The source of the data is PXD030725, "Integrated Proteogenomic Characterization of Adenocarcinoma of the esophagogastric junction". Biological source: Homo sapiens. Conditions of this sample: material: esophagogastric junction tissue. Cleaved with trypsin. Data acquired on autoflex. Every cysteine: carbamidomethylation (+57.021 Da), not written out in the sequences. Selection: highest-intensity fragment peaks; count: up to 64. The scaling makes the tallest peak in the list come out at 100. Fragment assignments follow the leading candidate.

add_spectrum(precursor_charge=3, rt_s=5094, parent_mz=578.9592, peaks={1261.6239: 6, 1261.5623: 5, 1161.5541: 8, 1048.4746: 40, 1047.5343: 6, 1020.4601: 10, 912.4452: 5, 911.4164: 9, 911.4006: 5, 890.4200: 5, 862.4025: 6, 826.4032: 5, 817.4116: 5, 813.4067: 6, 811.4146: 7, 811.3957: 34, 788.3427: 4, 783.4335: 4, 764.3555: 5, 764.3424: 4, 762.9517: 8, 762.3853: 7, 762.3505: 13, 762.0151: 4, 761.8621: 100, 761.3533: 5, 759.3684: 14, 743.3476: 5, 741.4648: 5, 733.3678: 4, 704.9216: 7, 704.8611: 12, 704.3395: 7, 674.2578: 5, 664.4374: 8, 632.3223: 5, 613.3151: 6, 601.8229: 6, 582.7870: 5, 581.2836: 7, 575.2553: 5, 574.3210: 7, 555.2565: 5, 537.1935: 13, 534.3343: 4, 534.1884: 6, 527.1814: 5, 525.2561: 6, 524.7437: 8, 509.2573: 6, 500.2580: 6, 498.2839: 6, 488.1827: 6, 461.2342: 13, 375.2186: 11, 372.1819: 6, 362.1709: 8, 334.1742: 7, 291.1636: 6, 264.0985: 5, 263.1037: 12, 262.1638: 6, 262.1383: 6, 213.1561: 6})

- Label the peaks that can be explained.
  - 262.1383: y2 +DK
- 375.2186: y3 +I
- 764.3555: y6 +MEE
- 911.4164: y7 +F
- 1048.4746: y8 +H
- 524.7437: y8^2+
- 1161.5541: y9 +I
- 581.2836: y9^2+
- 704.3395: y11^2+ +FV
- 761.8621: y12^2+ +D
- 811.3957: y13^2+ +V
- 213.1561: b2 +LV
- 574.3210: b5 +DFV
- 263.1037: internal DF
- 362.1709: internal VDF
- 461.2342: internal VDFV

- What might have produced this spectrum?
  LVDFVIHFMEEIDK
Estimated probability: 0.99